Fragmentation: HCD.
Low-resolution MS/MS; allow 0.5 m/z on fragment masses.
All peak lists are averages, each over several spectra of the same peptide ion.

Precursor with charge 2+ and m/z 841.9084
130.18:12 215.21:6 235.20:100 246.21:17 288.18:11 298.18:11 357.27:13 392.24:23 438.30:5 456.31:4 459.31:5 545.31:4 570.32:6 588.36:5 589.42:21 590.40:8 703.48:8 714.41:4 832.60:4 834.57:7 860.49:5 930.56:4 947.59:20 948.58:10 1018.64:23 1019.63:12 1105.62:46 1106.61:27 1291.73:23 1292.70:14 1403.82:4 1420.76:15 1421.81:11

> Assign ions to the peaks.
y2 +VK 246.21
y5 +DVE 589.42
y8 +NML 947.59
y9 +A 1018.64
y10 +S 1105.62
y11 +W 1291.73
y12 +E 1420.76
b3 +YVE 392.24
y1-NH3 130.18
y3-H2O 357.27
y4-H2O 456.31
y8-NH3 930.56
y12-NH3 1403.82
b7-H2O 832.60
a2 235.20
y5 isotope 590.40
y8 isotope 948.58
y9 isotope 1019.63
y10 isotope 1106.61
y11 isotope 1292.70
y12 isotope 1421.81

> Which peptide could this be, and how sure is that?
YVEWSANMLDVEVK 0.99